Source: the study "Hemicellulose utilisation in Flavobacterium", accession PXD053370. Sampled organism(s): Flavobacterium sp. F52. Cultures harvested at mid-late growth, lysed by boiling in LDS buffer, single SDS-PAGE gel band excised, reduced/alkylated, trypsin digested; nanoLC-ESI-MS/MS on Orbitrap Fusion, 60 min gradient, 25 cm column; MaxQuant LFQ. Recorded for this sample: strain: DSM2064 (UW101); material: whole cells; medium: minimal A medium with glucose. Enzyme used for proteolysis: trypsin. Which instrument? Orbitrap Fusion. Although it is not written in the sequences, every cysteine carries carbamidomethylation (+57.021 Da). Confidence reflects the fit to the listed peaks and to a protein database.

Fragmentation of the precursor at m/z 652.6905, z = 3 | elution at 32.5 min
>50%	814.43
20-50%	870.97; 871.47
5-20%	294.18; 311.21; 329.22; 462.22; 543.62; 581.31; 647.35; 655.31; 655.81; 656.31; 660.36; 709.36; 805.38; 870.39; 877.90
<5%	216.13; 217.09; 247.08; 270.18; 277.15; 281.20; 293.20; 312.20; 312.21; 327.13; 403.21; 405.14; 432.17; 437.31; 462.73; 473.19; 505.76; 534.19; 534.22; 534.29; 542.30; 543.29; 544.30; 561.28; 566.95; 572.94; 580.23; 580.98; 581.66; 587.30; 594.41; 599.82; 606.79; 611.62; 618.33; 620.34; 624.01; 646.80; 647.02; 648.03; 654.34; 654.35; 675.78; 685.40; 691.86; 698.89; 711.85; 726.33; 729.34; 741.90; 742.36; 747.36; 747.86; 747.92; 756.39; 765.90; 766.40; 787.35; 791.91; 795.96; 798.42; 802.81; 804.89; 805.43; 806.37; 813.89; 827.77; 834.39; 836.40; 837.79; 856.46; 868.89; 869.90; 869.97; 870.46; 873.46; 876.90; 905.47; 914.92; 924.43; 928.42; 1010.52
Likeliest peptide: SKLPILMYHNVVVDEAK (prob. 99%)
Chemical formula: C89H146N22O25S | Calculated monoisotopic mass: 1955.0550 Da | Mass error: -2.7 ppm | Explained intensity: 57% | Observed mass: 1955.050 Da | Order not shown by the fragments: S1-K2, L6-M7, N10-V11
Peak labels: 462.22 y4; 561.28 y5; 660.36 y6; 873.46 y8; 1010.52 y9; 505.76 y9^2; 587.30 y10^2; 709.36 y12^2; 765.90 y13^2; 814.43 y14^2; 870.97 y15^2; 580.98 y15^3; 216.13 b2; 329.22 b3; 270.18 b5^2; 542.30 b9^2; 747.92 b13^2; 805.43 b14^2; 869.97 b15^2; 905.47 b16^2; 311.21 b3-H2O; 647.02 p-NH3^3; 432.17 int(MYH); 437.31 int(LPIL); 618.33 int(PILMY); 581.31 y15^3 iso1; 647.35 p-NH3^3 iso1; 871.47 y15^2 iso1